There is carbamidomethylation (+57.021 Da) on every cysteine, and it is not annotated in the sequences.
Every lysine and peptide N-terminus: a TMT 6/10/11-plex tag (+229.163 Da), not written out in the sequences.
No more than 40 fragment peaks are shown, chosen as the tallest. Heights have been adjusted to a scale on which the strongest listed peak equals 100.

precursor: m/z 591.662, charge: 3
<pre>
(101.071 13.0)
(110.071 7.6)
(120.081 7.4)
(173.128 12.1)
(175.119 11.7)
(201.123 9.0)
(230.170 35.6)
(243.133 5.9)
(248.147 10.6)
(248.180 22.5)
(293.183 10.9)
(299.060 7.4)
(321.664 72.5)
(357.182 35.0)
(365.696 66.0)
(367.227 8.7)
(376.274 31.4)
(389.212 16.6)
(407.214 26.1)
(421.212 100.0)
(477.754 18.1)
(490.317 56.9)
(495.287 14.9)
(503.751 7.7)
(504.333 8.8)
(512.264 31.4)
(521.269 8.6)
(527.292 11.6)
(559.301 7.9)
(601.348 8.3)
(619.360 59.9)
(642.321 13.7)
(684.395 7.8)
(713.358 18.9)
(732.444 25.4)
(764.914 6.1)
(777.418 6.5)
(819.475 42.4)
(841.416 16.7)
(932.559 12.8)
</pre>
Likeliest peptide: HGAM[+15.9949]AQLSLENK (almost certain)
Modifications: oxidation on M4; Protein: Dihydroorotate dehydrogenase electron transfer subunit (DQK91_20005, A0A6P1ZAX2); Protein positions: 224-235; Order taken from the database: G2-A3
Matched peaks:
b6^2+ 421.212
b4^2+ 321.664
y3 619.360
y2 490.317
y5 819.475
tag ion 230.170
b5^2+ 357.182
y1 376.274
b8-18^2+ 512.264
y4 732.444
b5 713.358
b7^2+ 477.754
b6 841.416
b3 495.287
b4 642.321
Q immonium 101.071
y6 932.559
LS-28 internal 173.128
b3^2+ 248.147
LS internal 201.123
b1 367.227
b8^2+ 521.269
y3-18 601.348
H immonium 110.071
b6-64 777.418
LE internal 243.133

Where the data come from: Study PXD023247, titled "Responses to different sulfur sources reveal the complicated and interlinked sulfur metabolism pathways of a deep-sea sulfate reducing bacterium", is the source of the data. The sample is from Oceanidesulfovibrio marinus. Sample details: run type: fraction series; strain: CS1; material: cells. Proteins were subjected to digestion with trypsin. How were the spectra acquired? On Q Exactive Plus, using HCD.